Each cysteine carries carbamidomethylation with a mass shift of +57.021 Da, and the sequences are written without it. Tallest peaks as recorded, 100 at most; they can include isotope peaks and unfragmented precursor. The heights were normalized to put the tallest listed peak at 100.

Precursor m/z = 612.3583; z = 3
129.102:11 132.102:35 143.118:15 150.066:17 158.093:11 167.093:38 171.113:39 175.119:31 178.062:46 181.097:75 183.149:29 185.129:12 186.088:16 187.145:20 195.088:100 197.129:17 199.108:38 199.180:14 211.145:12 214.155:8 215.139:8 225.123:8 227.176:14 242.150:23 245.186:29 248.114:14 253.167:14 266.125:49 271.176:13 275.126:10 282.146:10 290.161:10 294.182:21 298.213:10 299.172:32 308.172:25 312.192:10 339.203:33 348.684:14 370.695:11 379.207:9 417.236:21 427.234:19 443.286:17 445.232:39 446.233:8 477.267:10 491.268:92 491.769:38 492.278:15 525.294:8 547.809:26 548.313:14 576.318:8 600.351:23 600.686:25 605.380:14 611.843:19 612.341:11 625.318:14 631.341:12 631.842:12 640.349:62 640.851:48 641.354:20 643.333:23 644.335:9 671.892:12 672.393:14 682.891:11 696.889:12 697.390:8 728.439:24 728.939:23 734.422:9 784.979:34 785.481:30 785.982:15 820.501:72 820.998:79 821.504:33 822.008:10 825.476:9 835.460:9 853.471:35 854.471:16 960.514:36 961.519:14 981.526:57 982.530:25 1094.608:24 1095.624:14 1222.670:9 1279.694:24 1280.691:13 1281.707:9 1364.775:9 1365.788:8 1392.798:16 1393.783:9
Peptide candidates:
  GIHHPTPIQIQGIPTIL - very high, 99%
Formula: C85H139N23O22
Calculated mass: 1834.0465 Da
Mass error: +3.6 ppm
Backbone bonds with an ion: 13 of 16
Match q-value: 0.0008
Specificity: one end was not made by the enzyme
Residues the ladder does not order: G1-I2, P5-T6, P14-T15
Fragment matches: 491.268 b9++, 640.349 b12++, 981.526 b9, 640.851 b12++ iso1, 445.232 b4, 171.113 b2, 491.769 b9++ iso1, 853.471 b8, 132.102 y1, 339.203 PIQ internal, 299.172 IQG internal, 245.186 y2, 547.809 b10++, 982.530 b9 iso1, 308.172 b3, 1279.694 b12, 1094.608 b10, 643.333 b6, 417.236 a4, 294.182 TPI-H2O internal, 641.354 b12++ iso2, 427.234 b8++, 443.286 y4, 854.471 b8 iso1, 143.118 a2, 625.318 b6-H2O, 548.313 b10++ iso1, 227.176 y2-H2O, 1280.691 b12 iso1, 631.341 b12-H2O++, 631.842 b12-H2O++ iso1, 696.889 b13++, 370.695 b7++, 290.161 b3-H2O, 312.192 TPI internal, 835.460 b8-H2O, 1222.670 b11, 644.335 b6 iso1, 825.476 a8, 446.233 b4 iso1, 697.390 b13++ iso1

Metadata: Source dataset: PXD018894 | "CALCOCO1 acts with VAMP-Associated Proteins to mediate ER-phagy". Sample organism: Homo sapiens. Conditions of this sample: strain: Flp-In T-REx HEK293; material: cell lysate; genotype: stable expression of EGFP-CALCOCO1; treatment: bait: EGFP-CALCOCO1; extract: GFP immunoprecipitate. Digestion of the proteins employed trypsin. MS instrument: Q Exactive | fragmentation: HCD.